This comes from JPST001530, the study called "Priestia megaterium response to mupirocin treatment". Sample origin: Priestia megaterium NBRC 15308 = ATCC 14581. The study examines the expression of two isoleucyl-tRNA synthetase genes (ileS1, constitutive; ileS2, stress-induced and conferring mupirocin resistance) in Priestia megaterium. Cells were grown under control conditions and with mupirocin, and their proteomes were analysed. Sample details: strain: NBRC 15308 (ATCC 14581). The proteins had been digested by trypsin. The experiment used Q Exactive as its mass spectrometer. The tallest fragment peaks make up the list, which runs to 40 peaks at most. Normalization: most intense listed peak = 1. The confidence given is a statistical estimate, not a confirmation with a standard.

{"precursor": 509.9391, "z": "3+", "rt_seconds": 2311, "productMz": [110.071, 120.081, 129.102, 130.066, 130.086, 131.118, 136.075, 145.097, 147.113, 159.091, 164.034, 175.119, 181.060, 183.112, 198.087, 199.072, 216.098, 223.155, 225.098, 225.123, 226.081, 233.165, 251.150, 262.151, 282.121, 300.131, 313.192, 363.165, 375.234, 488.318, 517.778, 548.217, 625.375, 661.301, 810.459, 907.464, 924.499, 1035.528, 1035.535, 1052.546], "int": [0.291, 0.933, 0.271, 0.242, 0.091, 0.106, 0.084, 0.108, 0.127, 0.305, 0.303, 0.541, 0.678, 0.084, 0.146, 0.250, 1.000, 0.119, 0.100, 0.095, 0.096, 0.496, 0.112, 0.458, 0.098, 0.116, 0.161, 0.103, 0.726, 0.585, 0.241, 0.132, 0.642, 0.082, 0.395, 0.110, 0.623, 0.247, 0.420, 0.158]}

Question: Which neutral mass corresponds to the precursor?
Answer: 1526.795 Da, from (m/z − 1.00728) × 3.

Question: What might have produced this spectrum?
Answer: SQFLQNGQHILSR
Estimated confidence: firm

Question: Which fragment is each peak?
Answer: 216.098 (b2), 120.081 (immonium F), 375.234 (y3), 625.375 (y5), 924.499 (y8), 488.318 (y4), 175.119 (y1), 262.151 (y2), 1035.535 (y9-NH3), 810.459 (y7), 110.071 (immonium H), 199.072 (b2-NH3), 517.778 (y9-H2O++), 313.192 (y5++), 198.087 (b2-H2O), 223.155 (int(HI-CO)), 300.131 (int(QNG)), 251.150 (int(HI)), 363.165 (b3)